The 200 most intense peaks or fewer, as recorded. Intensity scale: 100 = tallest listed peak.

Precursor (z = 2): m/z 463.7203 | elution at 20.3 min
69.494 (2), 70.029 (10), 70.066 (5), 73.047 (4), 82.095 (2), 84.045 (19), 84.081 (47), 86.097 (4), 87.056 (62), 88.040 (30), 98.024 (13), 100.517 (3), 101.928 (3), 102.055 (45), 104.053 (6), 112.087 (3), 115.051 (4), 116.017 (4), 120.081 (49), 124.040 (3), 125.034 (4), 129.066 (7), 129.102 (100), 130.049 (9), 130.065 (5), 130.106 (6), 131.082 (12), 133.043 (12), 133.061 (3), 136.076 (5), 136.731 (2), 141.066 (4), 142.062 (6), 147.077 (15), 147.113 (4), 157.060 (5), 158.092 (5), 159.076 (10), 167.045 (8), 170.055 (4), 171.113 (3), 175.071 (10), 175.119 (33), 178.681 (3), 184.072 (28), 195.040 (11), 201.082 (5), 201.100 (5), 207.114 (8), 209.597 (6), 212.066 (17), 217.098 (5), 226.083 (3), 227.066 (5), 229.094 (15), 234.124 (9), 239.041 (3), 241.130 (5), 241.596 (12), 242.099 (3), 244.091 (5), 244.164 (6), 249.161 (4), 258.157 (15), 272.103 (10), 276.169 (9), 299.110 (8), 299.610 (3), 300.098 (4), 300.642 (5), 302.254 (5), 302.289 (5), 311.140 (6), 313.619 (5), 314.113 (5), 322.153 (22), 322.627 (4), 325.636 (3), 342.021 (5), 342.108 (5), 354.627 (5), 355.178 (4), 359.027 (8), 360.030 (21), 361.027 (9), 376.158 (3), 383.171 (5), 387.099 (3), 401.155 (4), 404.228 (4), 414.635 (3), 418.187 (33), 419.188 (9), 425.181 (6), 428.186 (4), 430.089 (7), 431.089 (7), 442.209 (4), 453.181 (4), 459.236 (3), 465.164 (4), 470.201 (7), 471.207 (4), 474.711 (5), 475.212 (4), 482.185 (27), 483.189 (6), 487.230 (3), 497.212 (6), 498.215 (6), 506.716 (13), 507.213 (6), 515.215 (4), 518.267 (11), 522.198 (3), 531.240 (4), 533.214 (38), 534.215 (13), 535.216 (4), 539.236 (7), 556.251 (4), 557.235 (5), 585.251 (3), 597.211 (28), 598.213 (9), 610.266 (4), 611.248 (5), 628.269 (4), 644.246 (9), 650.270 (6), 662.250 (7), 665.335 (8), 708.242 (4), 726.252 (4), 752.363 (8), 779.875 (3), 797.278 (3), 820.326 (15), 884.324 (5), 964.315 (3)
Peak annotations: Imm-Q-NH3 = 84.045; Imm-N = 87.056; Imm-R-NH3 = 112.087; Imm-F = 120.081; a2+ = 147.077; b2-H2O+ = 157.060; y1-NH3+ = 158.092; b2+ = 175.071; y1+ = 175.119; b3-H2O+ = 244.091; y3+ = 404.228; y4+ = 518.267; y5+ = 665.335; y6+ = 752.363
Proposed peptides:
#1 SSSFNTQR (probable)
Molecular formula: C37H59N13O15; Precursor mass error: +0.7 ppm; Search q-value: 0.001; Neutral mass: 925.426 Da

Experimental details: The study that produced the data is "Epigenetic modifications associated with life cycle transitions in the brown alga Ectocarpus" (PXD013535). Sampled organism(s): Ectocarpus siliculosus. Sample conditions: strain: Ec32; material: histones from isolated nuclei; extract: acid-extracted histones, SDS-PAGE gel band, protease digest. Proteins were subjected to digestion with trypsin. Instrument used: Q Exactive HF-X. Fragmentation used: HCD.